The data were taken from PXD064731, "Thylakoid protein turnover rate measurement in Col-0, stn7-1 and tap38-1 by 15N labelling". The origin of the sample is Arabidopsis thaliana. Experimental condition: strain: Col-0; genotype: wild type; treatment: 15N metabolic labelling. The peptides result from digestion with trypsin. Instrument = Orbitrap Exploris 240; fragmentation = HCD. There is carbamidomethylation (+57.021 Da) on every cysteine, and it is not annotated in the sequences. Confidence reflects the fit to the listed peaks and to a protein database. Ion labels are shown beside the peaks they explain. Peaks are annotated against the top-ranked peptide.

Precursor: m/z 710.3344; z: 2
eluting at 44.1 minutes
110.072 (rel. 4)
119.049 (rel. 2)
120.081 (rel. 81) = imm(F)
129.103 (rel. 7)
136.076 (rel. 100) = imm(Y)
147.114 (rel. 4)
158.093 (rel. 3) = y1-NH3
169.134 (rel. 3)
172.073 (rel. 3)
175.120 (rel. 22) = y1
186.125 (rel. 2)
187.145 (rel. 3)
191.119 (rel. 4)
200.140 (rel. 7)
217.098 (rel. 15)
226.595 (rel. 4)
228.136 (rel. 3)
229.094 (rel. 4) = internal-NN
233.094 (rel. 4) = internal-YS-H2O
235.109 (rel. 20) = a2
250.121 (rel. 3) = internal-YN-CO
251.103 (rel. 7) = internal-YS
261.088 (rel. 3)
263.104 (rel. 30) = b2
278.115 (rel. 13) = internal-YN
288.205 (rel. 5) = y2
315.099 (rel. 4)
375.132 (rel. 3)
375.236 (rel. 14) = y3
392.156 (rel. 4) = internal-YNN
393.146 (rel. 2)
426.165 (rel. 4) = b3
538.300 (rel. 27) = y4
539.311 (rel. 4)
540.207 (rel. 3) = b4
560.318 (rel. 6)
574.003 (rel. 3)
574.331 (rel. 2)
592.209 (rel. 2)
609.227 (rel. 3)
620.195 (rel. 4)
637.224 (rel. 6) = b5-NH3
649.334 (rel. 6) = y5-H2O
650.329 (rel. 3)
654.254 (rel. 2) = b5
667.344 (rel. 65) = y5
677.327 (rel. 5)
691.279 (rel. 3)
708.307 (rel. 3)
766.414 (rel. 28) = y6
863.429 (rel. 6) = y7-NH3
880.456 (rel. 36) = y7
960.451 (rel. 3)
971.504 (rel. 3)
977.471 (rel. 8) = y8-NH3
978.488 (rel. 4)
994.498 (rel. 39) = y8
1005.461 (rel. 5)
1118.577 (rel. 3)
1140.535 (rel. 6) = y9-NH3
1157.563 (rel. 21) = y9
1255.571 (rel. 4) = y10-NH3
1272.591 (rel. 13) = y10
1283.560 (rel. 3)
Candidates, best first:
1. FDYNNVEYSLR (high)
Monoisotopic mass: 1418.6466 Da | Precursor error: +5.4 ppm | Intensity explained: 82% | Measured neutral mass: 1418.654 Da